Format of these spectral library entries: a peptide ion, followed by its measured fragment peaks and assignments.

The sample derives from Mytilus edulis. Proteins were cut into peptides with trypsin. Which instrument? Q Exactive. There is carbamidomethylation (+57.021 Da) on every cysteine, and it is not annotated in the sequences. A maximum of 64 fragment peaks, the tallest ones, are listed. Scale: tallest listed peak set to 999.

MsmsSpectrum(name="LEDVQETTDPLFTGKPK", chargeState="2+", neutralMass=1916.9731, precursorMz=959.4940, msms={133.993: 47, 142.104: 47, 158.092: 60, 172.884: 46, 180.894: 61, 187.107: 62, 204.087: 58, 215.100: 59, 215.139: (126, "a_2"), 217.105: 65, 228.133: (87, "internal VQ"), 234.374: 71, 235.417: 67, 243.109: 116, 243.134: (257, "b_2"), 244.165: (122, "y_2"), 329.620: 61, 335.192: 86, 358.160: (534, "b_3"), 391.265: 71, 418.983: 69, 429.232: (90, "a_4"), 457.227: (95, "b_4"), 459.258: (74, "internal PLFT"), 552.308: (93, "y_10++"), 644.375: (308, "internal PLFTGK"), 671.213: 110, 758.679: 91, 887.531: (999, "y_8"), 891.416: 104, 916.632: 148, 1002.562: (103, "y_9"), 1103.611: (129, "y_10"), 1204.656: (319, "y_11"), 1263.547: 133, 1333.707: (324, "y_12"), 1462.645: 375, 1576.714: 221})
Estimated confidence: secure, 99%

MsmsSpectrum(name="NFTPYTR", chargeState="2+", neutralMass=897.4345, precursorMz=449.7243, msms={70.065: (261, "imm P"), 72.081: 397, 74.060: (260, "imm T"), 84.045: 164, 84.081: 246, 86.096: 999, 87.055: (87, "a_1"), 88.039: 236, 101.071: 115, 102.055: 71, 110.071: 202, 120.080: (672, "imm F"), 129.102: 300, 130.064: 105, 130.086: 115, 136.075: (285, "imm Y"), 138.054: 40, 141.102: 35, 143.117: 211, 147.112: 159, 155.117: 45, 171.112: 85, 173.128: 250, 175.086: 95, 175.118: (226, "y_1"), 183.112: 55, 200.139: 66, 201.122: 61, 203.118: 49, 204.136: 50, 217.096: 104, 219.148: 73, 228.133: 46, 233.128: 51, 234.123: (359, "a_2"), 245.091: (124, "b_2-NH3"), 246.156: 81, 249.121: 43, 249.159: 84, 259.138: (39, "y_2-NH3"), 261.123: 36, 262.117: (116, "b_2"), 268.643: (147, "y_4++"), 276.166: (53, "y_2"), 284.101: 40, 294.180: 41, 304.128: 41, 314.180: 41, 315.163: 54, 329.113: 35, 439.228: (135, "y_3"), 464.752: 60, 502.297: 128, 519.255: (50, "y_4-NH3"), 536.281: (726, "y_4"), 557.304: 74, 563.328: 38, 593.300: 115, 621.302: 56, 637.327: (258, "y_5"), 662.391: 40, 791.431: 45, 794.382: 72, 795.376: 35})
Estimated confidence: secure, 99%

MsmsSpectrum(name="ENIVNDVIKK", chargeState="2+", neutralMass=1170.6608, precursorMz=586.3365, msms={84.044: (293, "imm E-H2O"), 84.081: (485, "imm K-NH3"), 86.096: (999, "imm L/I"), 87.055: (63, "imm N"), 101.071: 35, 102.055: (276, "a_1"), 110.071: 379, 120.081: 108, 129.102: (708, "y_1-H2O"), 130.086: (198, "y_1-NH3"), 136.075: 291, 147.112: (266, "y_1"), 159.091: 163, 159.112: 71, 169.096: 89, 171.148: 82, 175.118: 131, 181.059: 66, 183.112: 54, 183.148: 63, 185.164: 95, 199.070: 137, 200.138: 125, 209.055: 35, 211.143: 76, 216.098: (100, "a_2"), 226.081: (431, "b_2-H2O"), 230.075: (95, "internal ND"), 240.133: 57, 242.185: (101, "internal IK"), 244.092: (629, "b_2"), 257.196: (64, "y_2-H2O"), 258.143: 59, 275.206: (287, "y_2"), 276.154: 61, 294.143: 149, 311.169: 271, 329.144: (472, "internal VND"), 329.181: (45, "a_3"), 339.164: (244, "b_3-H2O"), 340.183: 35, 357.176: (124, "b_3"), 388.290: (185, "y_3"), 393.211: 68, 400.216: 70, 428.211: (144, "internal VNDV"), 438.233: (73, "b_4-H2O"), 442.229: (130, "internal IVND"), 486.292: 295, 487.359: (134, "y_4"), 529.259: 61, 541.294: 62, 577.327: (59, "prec-H2O++"), 577.824: (63, "prec-NH3++"), 602.385: (133, "y_5"), 621.819: 107, 622.312: 55, 658.303: 195, 690.330: 36, 699.399: (68, "y_6-NH3"), 716.427: (506, "y_6"), 753.445: 83, 815.496: (615, "y_7"), 928.578: (126, "y_8")})
Estimated confidence: secure, 99%

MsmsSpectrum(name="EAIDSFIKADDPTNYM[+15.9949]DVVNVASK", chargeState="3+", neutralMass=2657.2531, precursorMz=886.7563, msms={183.345: 138, 201.086: (499, "b_2"), 201.123: (176, "internal ID-CO"), 210.388: 191, 213.087: (233, "internal DP"), 216.099: 215, 225.123: 158, 229.118: (237, "internal ID"), 234.144: (223, "y_2"), 245.240: 175, 259.327: 207, 285.157: 325, 296.104: 242, 296.161: (227, "b_3-H2O"), 299.140: 179, 304.162: 207, 305.183: (412, "y_3"), 308.469: 216, 313.186: (252, "internal VVN"), 342.428: 213, 400.180: 245, 404.243: (252, "y_4"), 412.924: 223, 446.198: 245, 473.832: 206, 518.293: (431, "y_5"), 570.517: 250, 617.358: (983, "y_6"), 663.289: (306, "b_6"), 716.425: (379, "y_7"), 774.844: 256, 831.448: (891, "y_8"), 884.382: 361, 892.397: 324, 932.478: 999, 978.491: (457, "y_9"), 1045.573: 398, 1141.549: (339, "y_10"), 1146.607: 728, 1147.609: 802, 1187.554: (311, "b_11-H2O"), 1205.560: (443, "b_11"), 1229.047: 338, 1453.704: (390, "y_13"), 1823.082: 376})
Estimated confidence: secure, 99%

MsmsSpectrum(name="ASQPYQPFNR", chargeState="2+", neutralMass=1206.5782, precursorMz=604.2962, msms={84.045: (295, "imm Q-NH3"), 84.081: 82, 86.096: 73, 101.071: (559, "imm Q"), 102.055: 32, 110.071: 58, 113.071: 38, 120.080: (40, "imm F"), 129.066: 20, 129.102: 79, 130.085: 33, 131.081: (34, "a_2"), 136.075: (152, "imm Y"), 141.065: (98, "b_2-H2O"), 147.113: 49, 158.092: (54, "y_1-NH3"), 159.076: (46, "b_2"), 169.060: 18, 173.055: 19, 175.118: (77, "y_1"), 177.102: 20, 181.060: 23, 181.096: 52, 183.148: 42, 198.086: (38, "internal SQ-H2O"), 208.108: 39, 209.092: 28, 216.097: (31, "internal SQ"), 217.135: 17, 233.128: (121, "internal PY-CO"), 260.196: 21, 261.123: (82, "internal PY"), 269.124: (86, "b_3-H2O"), 272.134: (27, "y_2-NH3"), 289.161: (33, "y_2"), 292.129: (37, "internal YQ"), 317.219: 17, 359.171: (23, "internal PFN"), 389.181: (128, "internal QPY"), 399.211: 19, 428.178: 18, 428.698: 39, 429.747: 22, 431.208: 23, 436.229: (20, "y_3"), 461.230: (57, "y_7++"), 473.251: 21, 499.231: 24, 512.742: 21, 516.255: (234, "y_4-NH3"), 533.281: (499, "y_4"), 541.260: 17, 589.326: 22, 601.399: 17, 643.328: 27, 644.311: (57, "y_5-NH3"), 661.338: (136, "y_5"), 673.284: 18, 724.356: 22, 744.386: 60, 824.401: (181, "y_6"), 904.431: (66, "y_7-NH3"), 921.455: (999, "y_7"), 1032.489: (34, "y_8-NH3")})
Estimated confidence: secure, 99%

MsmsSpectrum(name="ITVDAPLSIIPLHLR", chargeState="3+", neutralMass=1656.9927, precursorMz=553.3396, msms={120.081: 250, 121.028: 224, 123.080: 30, 129.102: 55, 130.065: 33, 132.081: 30, 136.075: 49, 142.122: 52, 147.112: 50, 158.095: 31, 159.091: 133, 165.102: 28, 170.060: 33, 173.128: 156, 175.119: (111, "y_1"), 183.065: 132, 183.149: 148, 187.071: 32, 187.143: (135, "a_2"), 197.128: (52, "b_2-H2O"), 201.123: 100, 211.143: 96, 215.104: 36, 215.139: (122, "b_2"), 217.085: 260, 223.154: 41, 230.128: 40, 231.101: 252, 233.165: 36, 241.095: 29, 251.150: 102, 259.096: 608, 277.106: 372, 280.165: (108, "internal PLS-H2O"), 296.197: (29, "b_3-H2O"), 298.176: (129, "internal PLS"), 316.151: (36, "internal TVD"), 318.201: (35, "y_5++"), 326.172: 38, 387.187: (37, "internal TVDA"), 393.249: 47, 408.233: (39, "y_3-NH3"), 411.262: (31, "internal PLSI"), 425.261: (38, "y_3"), 472.276: 129, 538.349: (39, "y_4"), 545.281: 101, 605.319: 143, 618.373: (81, "y_5-NH3"), 619.359: 47, 620.347: 39, 635.312: 35, 635.397: (999, "y_5"), 718.404: 47, 748.481: (256, "y_6"), 847.457: 34, 861.564: (135, "y_7"), 948.595: (316, "y_8"), 1011.511: 32, 1050.456: 28, 1061.685: (119, "y_9"), 1140.989: 32, 1158.732: (160, "y_10"), 1656.227: 33})
Estimated confidence: secure, 99%